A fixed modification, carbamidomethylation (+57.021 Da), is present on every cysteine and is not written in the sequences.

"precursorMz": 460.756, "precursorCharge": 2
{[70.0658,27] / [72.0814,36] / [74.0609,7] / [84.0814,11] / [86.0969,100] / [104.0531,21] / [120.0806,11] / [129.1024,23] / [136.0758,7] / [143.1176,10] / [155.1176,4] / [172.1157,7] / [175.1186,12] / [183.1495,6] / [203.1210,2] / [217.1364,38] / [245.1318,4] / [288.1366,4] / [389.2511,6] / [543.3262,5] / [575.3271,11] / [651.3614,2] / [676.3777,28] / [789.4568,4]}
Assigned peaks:
y1 +R	175.1186
y3 +LT	389.2511
y4 +W	575.3271
y5 +T	676.3777
y6 +L	789.4568
b2 +ML	245.1318
a2	217.1364
internal-TW	288.1366
immonium T	74.0609
immonium L/I	86.0969
immonium M	104.0531
Matches:
- MLTWLTR (prob. 0.99)
Bond coverage: 5 of 6; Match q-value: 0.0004; Source protein: Leucyl/phenylalanyl-tRNA--protein transferase (aat, Q88FS7); Protein positions: 1-7; Species: Pseudomonas putida; Measured neutral mass: 919.497 Da; Order not fixed by the main ion series: L5-T6

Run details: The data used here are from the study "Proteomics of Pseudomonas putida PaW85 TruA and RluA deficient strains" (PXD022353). The analysed material came from Pseudomonas putida KT2440. Experimental condition: strain: PaW85 (KT2440 isogenic); material: whole cells; genotype: truA deletion; medium: M9 glucose + casamino acids; time: mid-log phase. Digestion was done with trypsin. The mass spectrometer used for acquisition was LTQ Orbitrap XL.